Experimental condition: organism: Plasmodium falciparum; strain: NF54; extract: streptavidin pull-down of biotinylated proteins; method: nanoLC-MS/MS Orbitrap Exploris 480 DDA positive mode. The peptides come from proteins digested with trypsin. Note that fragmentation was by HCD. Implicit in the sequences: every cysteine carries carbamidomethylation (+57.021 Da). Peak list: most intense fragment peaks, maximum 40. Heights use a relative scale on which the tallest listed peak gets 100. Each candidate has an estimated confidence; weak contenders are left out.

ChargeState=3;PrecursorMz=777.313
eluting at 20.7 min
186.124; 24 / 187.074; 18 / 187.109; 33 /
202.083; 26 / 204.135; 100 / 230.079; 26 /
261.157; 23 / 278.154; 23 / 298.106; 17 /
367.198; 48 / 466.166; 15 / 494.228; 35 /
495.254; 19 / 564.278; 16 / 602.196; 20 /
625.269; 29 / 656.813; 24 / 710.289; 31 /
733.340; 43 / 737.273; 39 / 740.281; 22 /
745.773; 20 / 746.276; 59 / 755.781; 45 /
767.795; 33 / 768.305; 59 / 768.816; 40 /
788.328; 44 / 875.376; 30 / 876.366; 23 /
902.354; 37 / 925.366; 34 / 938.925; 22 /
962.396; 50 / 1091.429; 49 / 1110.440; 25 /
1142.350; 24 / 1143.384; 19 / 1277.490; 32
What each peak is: 278.154 = y2 +MK, 494.228 = y4 +SE, 625.269 = y5 +M, 788.328 = y6 +Y, 875.376 = y7 +S, 962.396 = y8 +S, 1091.429 = y9 +E, 1277.490 = y11 +GE, 230.079 = b2 +ND, 925.366 = b8, 1110.440 = b10 +QG, 202.083 = a2
Sequence: NDDEHVSQQGEESSYMSEMK
Certainty: 0.99
Also possible: n/a
Mods: none
Molecular formula: C92H140N26O41S2
Calculated mass: 2328.9111 Da
Cleavages seen: 11 of 19
Observed mass: 2328.917 Da